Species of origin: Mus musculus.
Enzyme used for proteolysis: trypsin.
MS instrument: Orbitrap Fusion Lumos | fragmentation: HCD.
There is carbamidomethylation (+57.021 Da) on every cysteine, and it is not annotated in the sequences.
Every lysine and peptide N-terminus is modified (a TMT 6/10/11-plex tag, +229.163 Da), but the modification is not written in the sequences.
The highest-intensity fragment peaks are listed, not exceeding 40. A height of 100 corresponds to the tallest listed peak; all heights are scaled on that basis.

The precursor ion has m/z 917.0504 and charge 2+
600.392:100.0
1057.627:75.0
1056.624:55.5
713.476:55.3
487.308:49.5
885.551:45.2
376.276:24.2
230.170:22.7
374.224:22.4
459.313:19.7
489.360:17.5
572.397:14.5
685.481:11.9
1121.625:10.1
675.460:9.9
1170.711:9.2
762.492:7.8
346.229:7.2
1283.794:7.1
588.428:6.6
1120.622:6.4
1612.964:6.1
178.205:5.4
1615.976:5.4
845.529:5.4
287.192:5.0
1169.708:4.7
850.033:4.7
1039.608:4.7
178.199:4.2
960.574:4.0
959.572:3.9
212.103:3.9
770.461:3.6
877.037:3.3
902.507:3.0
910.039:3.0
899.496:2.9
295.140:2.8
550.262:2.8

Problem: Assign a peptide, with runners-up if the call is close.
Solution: GSILIPNM[Oxidation]SSVLK
Chance of being right: 0.99
Not ruled out: none close

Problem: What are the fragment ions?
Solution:
| m/z | ion |
|---|---|
| 376.28 | y1 |
| 489.36 | y2 |
| 588.43 | y3 |
| 675.46 | y4 |
| 762.49 | y5 |
| 1120.62 | y8 |
| 287.19 | b1 |
| 374.22 | b2 |
| 487.31 | b3 |
| 600.39 | b4 |
| 713.48 | b5 |
| 845.53 | y6-CH4SO |
| 959.57 | y7-CH4SO |
| 1056.62 | y8-CH4SO |
| 1169.71 | y9-CH4SO |
| 346.23 | a2 |
| 459.31 | a3 |
| 572.40 | a4 |
| 685.48 | a5 |
| 212.10 | PN internal |
| 230.17 | intact tag |
| 960.57 | y7-CH4SO isotope |

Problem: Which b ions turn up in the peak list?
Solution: b1, b2, b3, b4 and b5.

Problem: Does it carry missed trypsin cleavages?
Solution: No missed cleavages.

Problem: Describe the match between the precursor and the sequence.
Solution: A theoretical m/z of 917.0496 puts the error at +0.8 ppm.

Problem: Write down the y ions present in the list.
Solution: y1, y2, y3, y4, y5 and y8.